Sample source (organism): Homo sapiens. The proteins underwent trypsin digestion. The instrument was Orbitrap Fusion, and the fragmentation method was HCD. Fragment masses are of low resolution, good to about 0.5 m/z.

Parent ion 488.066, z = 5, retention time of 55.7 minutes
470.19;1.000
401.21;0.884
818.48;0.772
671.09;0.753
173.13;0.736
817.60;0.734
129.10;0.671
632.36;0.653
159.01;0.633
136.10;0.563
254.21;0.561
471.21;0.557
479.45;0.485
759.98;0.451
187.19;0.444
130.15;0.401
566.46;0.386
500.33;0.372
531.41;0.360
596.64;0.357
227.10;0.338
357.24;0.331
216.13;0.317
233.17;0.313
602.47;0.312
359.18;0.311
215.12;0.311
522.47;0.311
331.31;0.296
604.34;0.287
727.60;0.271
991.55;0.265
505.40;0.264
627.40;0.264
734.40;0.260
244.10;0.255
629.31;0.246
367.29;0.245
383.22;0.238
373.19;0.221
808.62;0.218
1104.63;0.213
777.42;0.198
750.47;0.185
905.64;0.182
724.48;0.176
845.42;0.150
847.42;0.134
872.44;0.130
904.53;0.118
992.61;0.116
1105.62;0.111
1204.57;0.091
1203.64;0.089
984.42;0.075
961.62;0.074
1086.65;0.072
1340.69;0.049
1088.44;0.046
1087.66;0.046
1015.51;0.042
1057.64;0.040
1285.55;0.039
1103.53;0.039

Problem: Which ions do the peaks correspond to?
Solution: [(734.40, "y6"), (847.42, "y7"), (904.53, "y8"), (991.55, "y9"), (1104.63, "y10"), (1203.64, "y11"), (602.47, "y11^2"), (1340.69, "y12"), (671.09, "y12^2"), (727.60, "y13^2"), (566.46, "y15^3"), (905.64, "y16^2"), (604.34, "y16^3"), (173.13, "b2"), (401.21, "b4"), (627.40, "b6"), (129.10, "y1-H2O"), (629.31, "y5-H2O"), (1086.65, "y10-H2O"), (383.22, "b4-H2O"), (373.19, "a4"), (992.61, "y9 13C"), (1105.62, "y10 13C")]

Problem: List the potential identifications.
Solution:
- ATIDPELNEIHVLSGLSKDKEK (confidence 99%)

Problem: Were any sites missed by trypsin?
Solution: 2, on the C-terminal side of K18 and K20.

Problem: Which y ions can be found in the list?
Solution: y6, y7, y8, y9, y10, y11, y12, y13, y15 and y16.